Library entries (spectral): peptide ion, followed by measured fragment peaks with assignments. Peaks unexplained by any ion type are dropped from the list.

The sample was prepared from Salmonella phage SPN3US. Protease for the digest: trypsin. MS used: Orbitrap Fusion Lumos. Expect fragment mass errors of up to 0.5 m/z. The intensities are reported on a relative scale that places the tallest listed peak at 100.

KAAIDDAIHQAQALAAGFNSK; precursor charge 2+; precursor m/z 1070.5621
110.2	51	imm(H)
120.1	37	imm(F)
147.0	33	y1
200.1	44	b2
234.2	61	y2
271.1	47	b3
348.2	57	y3
384.3	40	b4
495.3	50	y4
499.3	40	b5
552.2	75	y5
614.4	37	b6
623.3	100	y6
685.2	50	b7
694.2	80	y7
798.4	31	b8
Confidence: 0.99

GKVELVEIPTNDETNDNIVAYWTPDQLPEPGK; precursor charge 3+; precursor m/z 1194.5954
129.1	11	y1-H2O
147.0	6	y1
159.1	6	imm(W)
186.2	10	b2
204.2	7	y2
285.2	6	b3
301.2	91	y3
412.3	7	y4-H2O
414.2	9	b4
509.2	10	b5-H2O or y5-H2O
527.3	100	y5 or b5
541.4	8	y10 2+
626.4	20	b6
627.4	8	b6 13C
640.3	22	y6
641.3	10	y6 13C
737.4	7	b7-H2O
755.4	23	b7
756.5	8	b7 13C
763.4	6	b14 2+
768.4	10	y7
868.5	37	b8
980.3	45	y9
1081.5	28	y10
1082.4	15	y10 13C
1267.6	9	y11
1268.5	9	y11 13C
Confidence: 0.99

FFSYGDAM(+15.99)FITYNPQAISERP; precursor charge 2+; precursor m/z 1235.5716
136.1	28	imm(Y)
267.2	43	a2
272.1	51	y2
295.2	34	b2
364.1	30	b3-H2O
382.2	17	b3
401.2	24	y3
488.2	100	y4
601.3	29	y5
672.3	36	y6
673.4	19	y6 13C
788.3	17	b7
897.4	87	y8
1011.5	57	y9
1012.4	40	y9 13C
1174.5	20	y10
1275.5	28	y11
Confidence: 0.99

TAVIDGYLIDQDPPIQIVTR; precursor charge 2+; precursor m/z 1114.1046
136.1	7	imm(Y)
173.2	21	b2
175.2	16	y1
272.2	13	b3
276.2	9	y2
357.1	11	a4 or y3-H2O
375.1	12	y3
472.2	7	a5
539.5	8	b6-H2O
720.3	15	b7
815.3	7	b8-H2O
833.5	15	b8
834.4	7	b8 13C
906.5	11	y8-NH3
923.5	100	y8
924.6	8	y8 13C
1166.7	7	y10
Confidence: 0.98

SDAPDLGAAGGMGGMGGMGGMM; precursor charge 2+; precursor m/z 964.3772
104.1	100	imm(M)
150.1	44	y1
175.2	15	a2
203.1	42	b2
246.1	56	a3
274.2	39	b3
281.1	57	y2
377.2	23	y4-H2O
395.2	28	y4
468.2	20	b5-H2O
486.2	21	b5
565.2	12	y6-H2O
581.2	14	b6-H2O
583.2	13	y6
599.3	20	b6
638.3	16	b7-H2O
640.3	34	y7
709.3	19	b8-H2O
727.2	39	b8
798.3	18	b9
Confidence: 0.99